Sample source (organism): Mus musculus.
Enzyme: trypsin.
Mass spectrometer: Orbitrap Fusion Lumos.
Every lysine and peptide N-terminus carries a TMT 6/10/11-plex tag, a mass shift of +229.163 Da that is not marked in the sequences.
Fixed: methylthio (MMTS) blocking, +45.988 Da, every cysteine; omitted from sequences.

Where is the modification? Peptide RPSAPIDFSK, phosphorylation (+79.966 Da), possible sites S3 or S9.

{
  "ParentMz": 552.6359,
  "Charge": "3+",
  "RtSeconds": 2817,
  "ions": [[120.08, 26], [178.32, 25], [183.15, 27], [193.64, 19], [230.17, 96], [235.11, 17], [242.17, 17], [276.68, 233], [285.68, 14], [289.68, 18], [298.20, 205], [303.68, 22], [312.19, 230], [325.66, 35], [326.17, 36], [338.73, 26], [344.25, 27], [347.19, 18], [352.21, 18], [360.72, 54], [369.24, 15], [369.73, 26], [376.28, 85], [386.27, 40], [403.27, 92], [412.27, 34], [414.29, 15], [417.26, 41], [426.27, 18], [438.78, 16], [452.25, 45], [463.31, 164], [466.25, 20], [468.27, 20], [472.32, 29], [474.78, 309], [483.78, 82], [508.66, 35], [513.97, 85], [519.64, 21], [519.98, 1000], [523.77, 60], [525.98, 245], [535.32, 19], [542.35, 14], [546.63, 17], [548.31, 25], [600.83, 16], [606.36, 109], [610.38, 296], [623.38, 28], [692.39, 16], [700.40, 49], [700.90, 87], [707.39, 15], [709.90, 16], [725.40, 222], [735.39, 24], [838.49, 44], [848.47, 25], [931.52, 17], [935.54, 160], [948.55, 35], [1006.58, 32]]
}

The assignment to S3 agrees with y2 at 463.31, y3 at 610.38 and y4 at 725.40, while the assignment to S9 does not. Answer: S3 (RPS[Phospho]APIDFSK).

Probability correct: 0.99
Annotation:
376.28: y1 +K
463.31: y2 +S
610.38: y3 +F
725.40: y4 +D
838.49: y5 +I
935.54: y6 +P
468.27: y6++
1006.58: y7 +A
386.27: b1 +R
193.64: b1++
242.17: b2++ +P
325.66: b3++ +S[Phospho]
466.25: b6++ +API
523.77: b7++ +D
707.39: y4-H2O
276.68: b3-H3PO4++
623.38: b4-H3PO4
312.19: b4-H3PO4++
360.72: b5-H3PO4++
417.26: b6-H3PO4++
948.55: b7-H3PO4
474.78: b7-H3PO4++
548.31: b8-H3PO4++
519.98: precursor-H3PO4+++
546.63: precursor-H2O+++
235.11: internal FS
326.17: internal PID
120.08: imm. F
230.17: tag ion